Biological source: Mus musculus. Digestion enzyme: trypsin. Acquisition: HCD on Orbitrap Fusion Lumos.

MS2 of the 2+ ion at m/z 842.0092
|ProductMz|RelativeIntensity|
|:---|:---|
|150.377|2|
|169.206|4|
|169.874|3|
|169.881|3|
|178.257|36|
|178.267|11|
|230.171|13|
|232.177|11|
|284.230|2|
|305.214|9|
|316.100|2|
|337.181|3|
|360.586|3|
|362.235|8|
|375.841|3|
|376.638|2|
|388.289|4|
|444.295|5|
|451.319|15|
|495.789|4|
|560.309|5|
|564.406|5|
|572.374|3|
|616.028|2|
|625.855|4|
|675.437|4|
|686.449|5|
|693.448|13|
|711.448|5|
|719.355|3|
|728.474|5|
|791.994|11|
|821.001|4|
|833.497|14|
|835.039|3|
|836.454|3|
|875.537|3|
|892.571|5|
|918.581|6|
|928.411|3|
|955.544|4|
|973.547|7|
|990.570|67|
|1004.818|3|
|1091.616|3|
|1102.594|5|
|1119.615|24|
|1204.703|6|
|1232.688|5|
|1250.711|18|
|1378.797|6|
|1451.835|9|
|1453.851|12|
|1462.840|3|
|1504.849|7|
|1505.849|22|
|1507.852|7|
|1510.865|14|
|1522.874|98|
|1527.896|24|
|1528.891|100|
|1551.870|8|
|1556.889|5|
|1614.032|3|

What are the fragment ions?
- intact tag, 305.214
- b1, 362.235
- y1, 451.319
- b6^2+, 495.789
- b7^2+, 560.309
- y2, 564.406
- b3, 572.374
- y3-H2O, 675.437
- y3, 693.448
- b4-NH3, 711.448
- b4, 728.474
- precursor-NH3^2+, 833.497
- b5, 875.537
- y5, 955.544
- b6-NH3, 973.547
- b6, 990.570
- a7, 1091.616
- b7-NH3, 1102.594
- b7, 1119.615
- a8, 1204.703
- b8, 1232.688

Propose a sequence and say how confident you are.
[+304.2071]-GPIRFDEIK[+304.2071] (almost certain)

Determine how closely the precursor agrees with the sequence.
The error is +1.6 ppm, given a calculated m/z of 842.0079.

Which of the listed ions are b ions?
b1, b3, b4, b5, b6, b7 and b8.